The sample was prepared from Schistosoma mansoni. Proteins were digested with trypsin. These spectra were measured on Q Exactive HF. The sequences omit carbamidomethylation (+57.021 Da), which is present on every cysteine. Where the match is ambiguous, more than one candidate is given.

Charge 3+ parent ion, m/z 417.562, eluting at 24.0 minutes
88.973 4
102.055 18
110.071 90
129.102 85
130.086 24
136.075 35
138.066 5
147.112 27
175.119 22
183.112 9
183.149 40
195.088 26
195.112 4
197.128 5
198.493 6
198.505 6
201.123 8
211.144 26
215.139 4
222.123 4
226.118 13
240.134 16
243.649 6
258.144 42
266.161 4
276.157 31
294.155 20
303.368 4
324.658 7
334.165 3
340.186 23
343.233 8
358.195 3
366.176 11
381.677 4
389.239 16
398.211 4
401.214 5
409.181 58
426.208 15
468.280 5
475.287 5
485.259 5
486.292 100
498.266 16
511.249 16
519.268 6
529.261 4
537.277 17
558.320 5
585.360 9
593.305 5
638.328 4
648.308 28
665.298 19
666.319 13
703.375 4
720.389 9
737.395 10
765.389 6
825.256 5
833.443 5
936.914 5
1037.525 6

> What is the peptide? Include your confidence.
HGVDKEVPIEK
How sure: near certain

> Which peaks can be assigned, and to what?
102.055 is imm E, 110.071 is imm H, 129.102 is y1-H2O, 130.086 is y1-NH3, 147.112 is y1, 183.149 is internal-PI-CO, 195.088 is b2, 197.128 is internal-VP, 211.144 is internal-PI, 243.649 is y4 2+, 258.144 is y2-H2O, 266.161 is a3, 276.157 is y2, 294.155 is b3, 324.658 is b6-H2O 2+, 340.186 is internal-PIE, 389.239 is y3, 409.181 is b4, 468.280 is y4-H2O, 486.292 is y4, 519.268 is b5-H2O, 537.277 is b5, 585.360 is y5, 638.328 is a6, 648.308 is b6-H2O, 666.319 is b6, 737.395 is a7, 765.389 is b7

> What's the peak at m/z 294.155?
What appears at m/z 294.155 is b3, namely the first 3 residues (HGV), charge 1+.

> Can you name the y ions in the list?
y1, y2, y3, y4 and y5.

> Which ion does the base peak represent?
What appears at m/z 486.292 is y4, namely the last 4 residues (PIEK), charge 1+.